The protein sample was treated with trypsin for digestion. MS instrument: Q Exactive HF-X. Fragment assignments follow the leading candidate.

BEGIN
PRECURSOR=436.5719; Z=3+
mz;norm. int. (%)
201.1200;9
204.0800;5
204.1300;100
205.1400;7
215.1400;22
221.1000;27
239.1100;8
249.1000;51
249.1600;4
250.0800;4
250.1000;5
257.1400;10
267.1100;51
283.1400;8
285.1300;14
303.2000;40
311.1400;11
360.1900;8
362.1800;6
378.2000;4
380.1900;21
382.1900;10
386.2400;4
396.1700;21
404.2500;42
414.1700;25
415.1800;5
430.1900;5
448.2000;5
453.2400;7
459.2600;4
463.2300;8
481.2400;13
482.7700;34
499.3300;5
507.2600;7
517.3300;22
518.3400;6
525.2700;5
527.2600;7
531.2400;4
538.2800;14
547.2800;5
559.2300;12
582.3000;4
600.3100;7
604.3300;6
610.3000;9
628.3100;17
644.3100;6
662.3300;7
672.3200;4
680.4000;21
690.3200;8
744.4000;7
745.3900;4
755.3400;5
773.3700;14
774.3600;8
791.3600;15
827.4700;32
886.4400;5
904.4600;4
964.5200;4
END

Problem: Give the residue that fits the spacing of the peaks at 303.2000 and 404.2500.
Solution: The spacing of 101.0500 matches threonine (T), whose residue mass is 101.0477.

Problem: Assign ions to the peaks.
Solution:
303.2000 y3 +VGK
404.2500 y4 +T
517.3300 y5 +L
680.4000 y6 +Y
827.4700 y7 +F
964.5200 y8 +H
482.7700 y8++
547.2800 y9++ +E
215.1400 b2 +TL
481.2400 b4 +EH
628.3100 b5 +F
791.3600 b6 +Y
904.4600 b7 +L
386.2400 y4-H2O
499.3300 y5-H2O
538.2800 y9-H2O++
463.2300 b4-H2O
610.3000 b5-H2O
773.3700 b6-H2O
886.4400 b7-H2O
600.3100 a5
360.1900 internal YLT-H2O
362.1800 internal LEH-H2O
378.2000 internal YLT
380.1900 internal LEH
448.2000 internal HFY
525.2700 internal FYLT
527.2600 internal LEHF

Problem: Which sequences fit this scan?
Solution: TLEHFYLTVGK (confidence 0.99)

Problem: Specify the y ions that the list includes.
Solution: y3, y4, y5, y6, y7, y8 and y9.

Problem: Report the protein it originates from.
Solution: Ceramide synthase 2 (Cers2, Q3T1K1), residues 83 to 93.

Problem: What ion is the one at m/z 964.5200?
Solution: It is y8 at m/z 964.5200: the last 8 residues (HFYLTVGK), charge 1+.

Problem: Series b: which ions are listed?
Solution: b2, b4, b5, b6 and b7.